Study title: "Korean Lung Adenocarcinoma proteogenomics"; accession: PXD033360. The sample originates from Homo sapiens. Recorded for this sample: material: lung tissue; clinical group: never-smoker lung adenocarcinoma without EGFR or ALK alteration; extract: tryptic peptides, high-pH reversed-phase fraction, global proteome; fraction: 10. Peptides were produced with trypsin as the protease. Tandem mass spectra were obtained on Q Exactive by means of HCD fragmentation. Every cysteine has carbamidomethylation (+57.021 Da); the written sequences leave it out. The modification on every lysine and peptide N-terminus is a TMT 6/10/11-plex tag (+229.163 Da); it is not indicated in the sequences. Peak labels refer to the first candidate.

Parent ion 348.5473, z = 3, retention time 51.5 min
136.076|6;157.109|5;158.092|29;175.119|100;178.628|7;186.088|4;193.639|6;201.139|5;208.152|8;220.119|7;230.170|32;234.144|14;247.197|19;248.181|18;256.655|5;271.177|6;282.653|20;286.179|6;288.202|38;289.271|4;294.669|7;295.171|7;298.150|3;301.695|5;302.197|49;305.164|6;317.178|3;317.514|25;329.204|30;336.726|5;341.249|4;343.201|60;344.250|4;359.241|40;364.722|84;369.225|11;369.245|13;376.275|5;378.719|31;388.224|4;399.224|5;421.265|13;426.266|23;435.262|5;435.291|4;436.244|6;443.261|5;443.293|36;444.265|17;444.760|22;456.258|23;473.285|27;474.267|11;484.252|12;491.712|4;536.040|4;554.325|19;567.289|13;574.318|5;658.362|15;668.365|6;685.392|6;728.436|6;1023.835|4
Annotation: y1 +R = 175.12, y2 +L = 288.20, y3 +A = 359.24, y4 +N = 473.29, y6 +GQ = 658.36, b1(2+) +R = 193.64, b2 +G = 443.29, b3(2+) +Q = 286.18, b4 +N = 685.39, b4(2+) = 343.20, b5(2+) +A = 378.72, b6(2+) +L = 435.26, y1-H2O = 157.11, y1-NH3 = 158.09, y2-NH3 = 271.18, y4-NH3 = 456.26, b2-NH3 = 426.27, b3-NH3 = 554.33, b4-NH3 = 668.37, GQ internal = 186.09, cleaved tag = 230.17
Hits:
* RGQNALR (very strong, 99%)
Chemical formula: C40[13C]4H79N16[15N]O12 | Calculated mass: 1042.6199 Da | Share of listed intensity explained: 50% | Cleavages seen: 6 of 6 | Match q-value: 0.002 | Source protein: Ras GTPase-activating-like protein IQGAP1 (IQGAP1, P46940) | Residues: 1063-1069 | Taxon: Homo sapiens | Neutral mass: 1042.620 Da | Cleavage: one end was not made by the enzyme